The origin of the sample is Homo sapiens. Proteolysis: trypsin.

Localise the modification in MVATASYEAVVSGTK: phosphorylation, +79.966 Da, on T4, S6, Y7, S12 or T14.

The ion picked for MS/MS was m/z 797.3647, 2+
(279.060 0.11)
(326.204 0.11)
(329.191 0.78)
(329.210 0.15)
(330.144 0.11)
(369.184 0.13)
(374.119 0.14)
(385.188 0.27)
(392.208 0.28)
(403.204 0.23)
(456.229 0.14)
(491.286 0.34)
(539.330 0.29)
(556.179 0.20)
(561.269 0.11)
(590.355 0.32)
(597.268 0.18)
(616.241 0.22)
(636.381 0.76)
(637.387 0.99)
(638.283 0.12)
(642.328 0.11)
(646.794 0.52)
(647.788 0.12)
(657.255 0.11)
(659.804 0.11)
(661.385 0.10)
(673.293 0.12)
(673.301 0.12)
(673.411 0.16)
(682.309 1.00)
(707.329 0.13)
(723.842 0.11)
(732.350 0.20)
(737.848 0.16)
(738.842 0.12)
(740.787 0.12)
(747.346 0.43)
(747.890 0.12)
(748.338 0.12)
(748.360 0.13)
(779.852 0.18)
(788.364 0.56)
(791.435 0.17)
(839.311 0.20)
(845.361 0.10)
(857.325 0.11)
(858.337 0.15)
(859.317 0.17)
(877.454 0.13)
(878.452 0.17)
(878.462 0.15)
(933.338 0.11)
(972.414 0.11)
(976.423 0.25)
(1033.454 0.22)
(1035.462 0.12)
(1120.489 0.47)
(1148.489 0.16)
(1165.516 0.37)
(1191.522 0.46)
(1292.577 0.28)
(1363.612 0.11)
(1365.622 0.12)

Placement on Y7 fits b6 at 561.269 and y9 at 1033.454; placement on S6 does not. On the basis of b4 at 403.204, y10 at 1120.489 and y11 at 1191.522, the site that fits is Y7, not T4. Localization to Y7 is in line with y4 at 392.208, y5 at 491.286 and y6 at 590.355; localization to S12 is not. The modification sits at Y7, so the peptide is MVATASY[Phospho]EAVVSGTK.

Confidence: high, 99%
Fragment annotation:
682.309: y13^2+
788.364: parent-H2O^2+
646.794: y12^2+
1120.489: y10
1191.522: y11
491.286: y5
590.355: y6
1292.577: y12
392.208: y4
385.188: b4-H2O
403.204: b4
1033.454: y9
456.229: b5-H2O
638.283: y12-NH3^2+
673.301: y13-H2O^2+
933.338: b8
1363.612: y13
561.269: b6
661.385: y7